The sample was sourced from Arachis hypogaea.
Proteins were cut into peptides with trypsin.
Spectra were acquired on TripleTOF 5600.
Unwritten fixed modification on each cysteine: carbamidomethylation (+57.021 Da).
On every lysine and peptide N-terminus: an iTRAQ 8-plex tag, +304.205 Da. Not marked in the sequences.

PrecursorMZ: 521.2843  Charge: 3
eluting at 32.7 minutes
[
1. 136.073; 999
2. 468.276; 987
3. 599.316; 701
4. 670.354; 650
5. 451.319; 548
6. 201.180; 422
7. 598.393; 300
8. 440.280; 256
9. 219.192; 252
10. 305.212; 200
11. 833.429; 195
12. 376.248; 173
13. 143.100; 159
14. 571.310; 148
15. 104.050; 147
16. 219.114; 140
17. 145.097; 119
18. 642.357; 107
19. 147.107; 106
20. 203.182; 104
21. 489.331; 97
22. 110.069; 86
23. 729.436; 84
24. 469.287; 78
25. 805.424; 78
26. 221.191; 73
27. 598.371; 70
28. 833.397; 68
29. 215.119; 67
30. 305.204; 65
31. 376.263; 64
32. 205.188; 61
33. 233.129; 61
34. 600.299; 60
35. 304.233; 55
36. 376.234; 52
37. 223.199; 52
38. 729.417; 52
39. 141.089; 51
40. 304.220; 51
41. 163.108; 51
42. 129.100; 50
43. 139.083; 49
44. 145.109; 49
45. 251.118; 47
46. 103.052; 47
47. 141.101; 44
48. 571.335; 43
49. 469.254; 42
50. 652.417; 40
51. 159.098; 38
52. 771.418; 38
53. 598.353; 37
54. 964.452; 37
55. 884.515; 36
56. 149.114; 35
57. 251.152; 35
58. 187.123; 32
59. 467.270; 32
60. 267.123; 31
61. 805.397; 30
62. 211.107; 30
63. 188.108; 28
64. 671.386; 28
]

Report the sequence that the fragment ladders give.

With a charge of 3+, the precursor at m/z 521.2843 amounts to 1560.831 Da as a neutral molecule.

Start at 19.018 (water plus a proton) and follow the y series from the C-terminus:
y1 451.319: +432.301 = K(+304.21)
y2 598.393: +147.074 = F
y3 729.436: +131.043 = M
MH+ exceeds the last y ion by 832.40, corresponding to unidentified residues

The b-ion series, read from the N-terminus, with a start of 1.007 (one proton):
b1 468.276: +467.269 = Y with the terminal +304.21
b2 599.316: +131.040 = M
b3 670.354: +71.038 = A
b4 833.429: +163.075 = Y
b5 964.452: +131.023 = M
What remains between the final b ion and the whole peptide (MH+, less water)? 579.38 = tentatively F + K(+304.21), order unknown

Peptide matched to the spectrum: YMAYMFK, computed mass 1560.829 Da.

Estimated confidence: firm
Peaks accounted for:
451.319 → y1
598.393 → y2
729.436 → y3
468.276 → b1
599.316 → b2
670.354 → b3
833.429 → b4
964.452 → b5
440.280 → a1
642.357 → a3
805.424 → a4
104.050 → M immonium
136.073 → Y immonium
305.212 → intact tag